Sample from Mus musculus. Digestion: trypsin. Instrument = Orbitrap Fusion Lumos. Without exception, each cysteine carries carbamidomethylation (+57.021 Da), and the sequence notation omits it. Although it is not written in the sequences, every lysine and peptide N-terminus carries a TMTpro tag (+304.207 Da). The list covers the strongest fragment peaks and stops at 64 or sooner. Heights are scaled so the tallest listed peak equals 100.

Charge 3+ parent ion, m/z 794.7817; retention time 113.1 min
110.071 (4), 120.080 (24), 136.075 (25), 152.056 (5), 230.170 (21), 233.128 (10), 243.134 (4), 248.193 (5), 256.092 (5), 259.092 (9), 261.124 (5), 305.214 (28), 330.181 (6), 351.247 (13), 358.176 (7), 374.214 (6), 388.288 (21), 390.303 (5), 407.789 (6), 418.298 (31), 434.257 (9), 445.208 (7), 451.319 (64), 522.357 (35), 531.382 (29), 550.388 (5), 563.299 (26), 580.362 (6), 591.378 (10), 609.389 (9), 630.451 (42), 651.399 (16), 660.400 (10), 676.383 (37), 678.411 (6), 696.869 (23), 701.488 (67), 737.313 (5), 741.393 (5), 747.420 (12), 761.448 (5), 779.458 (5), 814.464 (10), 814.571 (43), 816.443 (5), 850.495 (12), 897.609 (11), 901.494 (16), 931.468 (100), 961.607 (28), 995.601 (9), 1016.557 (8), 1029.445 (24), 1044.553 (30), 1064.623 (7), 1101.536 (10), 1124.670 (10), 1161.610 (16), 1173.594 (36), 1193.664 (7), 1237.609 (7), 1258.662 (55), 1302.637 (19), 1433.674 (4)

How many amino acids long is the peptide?
The peptide has 15 residues.

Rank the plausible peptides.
{"LIVALM[Oxidation]YPPYSYEAK": 0.99}

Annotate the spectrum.
451.319: y1 +K; 522.357: y2 +A; 651.399: y3 +E; 814.464: y4 +Y; 901.494: y5 +S; 1161.610: y7 +PY; 1258.662: y8 +P; 418.298: b1 +L; 531.382: b2 +I; 630.451: b3 +V; 701.488: b4 +A; 814.571: b5 +L; 961.607: b6 +M[Oxidation]; 1124.670: b7 +Y; 897.609: b6-CH4SO; 390.303: a1; 233.128: internal YP-CO; 261.124: internal YP; 358.176: internal YPP; 445.208: internal PPYS; 737.313: internal PPYSYE; 136.075: imm Y; 305.214: intact tag

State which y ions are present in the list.
y1, y2, y3, y4, y5, y7 and y8.

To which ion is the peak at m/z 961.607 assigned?
m/z 961.607 = b6; the first 6 residues (LIVALM), charge 1+.